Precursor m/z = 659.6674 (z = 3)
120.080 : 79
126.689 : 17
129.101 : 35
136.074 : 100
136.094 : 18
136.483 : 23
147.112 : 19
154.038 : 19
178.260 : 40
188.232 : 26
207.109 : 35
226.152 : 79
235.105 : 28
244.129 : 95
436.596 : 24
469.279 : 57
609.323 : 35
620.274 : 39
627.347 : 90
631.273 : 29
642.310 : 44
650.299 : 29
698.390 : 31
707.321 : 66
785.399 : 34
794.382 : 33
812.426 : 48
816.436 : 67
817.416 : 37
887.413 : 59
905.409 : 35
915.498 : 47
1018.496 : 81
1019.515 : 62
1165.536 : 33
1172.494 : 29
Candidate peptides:
- YFTHASPTLFNAGTPKPQ: very high, 99%
Chemical formula: C92H133N23O26
Calculated mass: 1975.9792 Da
Precursor mass error: +0.6 ppm
Explained intensity: 50%
Bond coverage: 9 of 17
Neutral mass: 1975.980 Da
Identified fragments: Imm-F at 120.08 | Imm-Y at 136.07 | y2 at 244.13 | y4 at 469.28 | b5 at 620.27 | y6 at 627.35 | y7 at 698.39 | b6 at 707.32 | b15-H2O 2+ at 794.38 | y8 at 812.43 | b8-H2O at 887.41 | b8 at 905.41 | b9 at 1018.50

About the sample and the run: Experimental condition: organism: Saccharomyces cerevisiae. The digestion used trypsin. Method used for fragmentation: HCD.